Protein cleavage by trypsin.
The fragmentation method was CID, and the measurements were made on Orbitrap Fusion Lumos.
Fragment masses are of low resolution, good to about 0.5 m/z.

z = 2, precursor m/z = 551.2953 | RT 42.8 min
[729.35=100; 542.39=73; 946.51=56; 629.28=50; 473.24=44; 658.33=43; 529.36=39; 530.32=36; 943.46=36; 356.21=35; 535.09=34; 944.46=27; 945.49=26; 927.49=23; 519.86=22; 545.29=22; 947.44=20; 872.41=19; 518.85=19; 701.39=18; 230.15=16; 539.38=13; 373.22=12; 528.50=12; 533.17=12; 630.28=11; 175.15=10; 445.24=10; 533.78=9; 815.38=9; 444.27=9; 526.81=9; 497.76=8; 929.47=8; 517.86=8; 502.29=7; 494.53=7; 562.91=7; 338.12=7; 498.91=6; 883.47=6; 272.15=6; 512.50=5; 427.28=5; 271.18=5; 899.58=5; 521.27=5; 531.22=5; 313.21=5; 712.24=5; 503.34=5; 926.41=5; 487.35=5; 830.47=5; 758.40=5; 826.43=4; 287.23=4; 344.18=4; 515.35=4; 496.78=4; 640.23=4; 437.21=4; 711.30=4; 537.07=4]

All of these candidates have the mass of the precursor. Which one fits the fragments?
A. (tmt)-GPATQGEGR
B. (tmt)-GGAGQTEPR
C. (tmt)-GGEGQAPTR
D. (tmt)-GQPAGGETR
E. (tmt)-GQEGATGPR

Answer: C

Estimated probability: 99%
Fragment annotation: 175.15 (y1), 287.23 (b1), 344.18 (b2), 356.21 (y3-NH3), 373.22 (y3), 427.28 (y4-NH3), 444.27 (y4), 445.24 (a3), 473.24 (b3), 502.29 (a4), 542.39 (precursor-H2O++), 629.28 (y6), 630.28 (y6 isotope), 640.23 (b5-H2O), 658.33 (b5), 701.39 (a6), 711.30 (b6-H2O), 712.24 (b6-NH3), 729.35 (b6), 758.40 (y7), 815.38 (y8), 826.43 (b7), 927.49 (b8)